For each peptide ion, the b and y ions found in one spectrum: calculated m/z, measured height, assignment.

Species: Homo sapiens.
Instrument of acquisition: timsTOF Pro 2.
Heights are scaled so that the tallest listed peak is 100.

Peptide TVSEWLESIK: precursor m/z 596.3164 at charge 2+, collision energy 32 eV
260.197	22	y2
288.155	65	b3
347.229	49	y3
476.271	100	y4
589.356	75	y5
716.361	20	b6
775.435	49	y6
904.477	49	y7
991.509	49	y8
1090.578	25	y9

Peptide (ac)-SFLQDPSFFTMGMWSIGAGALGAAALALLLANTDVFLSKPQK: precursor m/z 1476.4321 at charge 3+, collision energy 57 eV
390.202	92	b3
587.351	85	y5
633.288	36	b5
730.341	56	b6
964.441	73	b8
1111.510	38	b9
1255.721	35	y26++
1312.263	52	y27++
1355.779	100	y28++
1542.849	35	y31++
1658.893	15	y33++

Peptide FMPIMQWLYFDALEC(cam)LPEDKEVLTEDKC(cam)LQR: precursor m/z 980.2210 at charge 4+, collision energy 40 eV
279.116	53	b2
376.169	30	b3
489.253	53	b4
525.256	13	y8++
581.798	84	y9++
620.294	26	b5
748.352	55	b6
819.414	13	y6
930.462	100	y15++
987.004	65	y16++
1047.516	27	b8
1049.504	14	y8
1067.019	39	y17++
1131.541	34	y18++
1162.589	49	y9
1188.083	34	y19++
1264.589	47	b20++
1281.115	62	y21++
1354.649	42	y22++
1357.647	19	b10
1390.699	52	y11
1436.181	35	y23++
1518.794	43	y12
1585.762	81	y25++

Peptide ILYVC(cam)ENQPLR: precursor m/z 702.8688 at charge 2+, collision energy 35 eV
227.175	50	b2
385.256	100	y3
390.239	95	b3
627.357	18	y5
756.400	57	y6
892.423	46	b7
916.431	52	y7
1015.499	43	y8
1178.562	21	y9

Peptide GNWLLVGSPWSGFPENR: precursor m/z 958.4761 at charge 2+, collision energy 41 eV
289.162	25	y2
358.151	77	b3
418.204	44	y3
471.235	73	b4
515.257	100	y4
584.319	80	b5
683.388	23	b6
719.347	37	y6
740.409	8	b7
806.379	35	y7
827.441	40	b8
992.458	34	y8
1089.511	73	y9
1110.573	31	b10
1176.543	47	y10
1197.605	8	b11
1233.565	65	y11
1254.627	19	b12
1332.633	22	y12
1401.695	31	b13
1445.717	8	y13
1498.748	8	b14
1558.801	8	y14

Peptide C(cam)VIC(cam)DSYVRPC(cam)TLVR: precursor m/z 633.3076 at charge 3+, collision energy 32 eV
260.106	54	b2
373.190	44	b3
451.255	44	y7++
488.319	41	y4
625.837	56	y10++
683.351	60	y11++
745.403	32	y6
763.366	41	y12++
819.908	100	y13++
869.442	54	y14++
1250.667	29	y10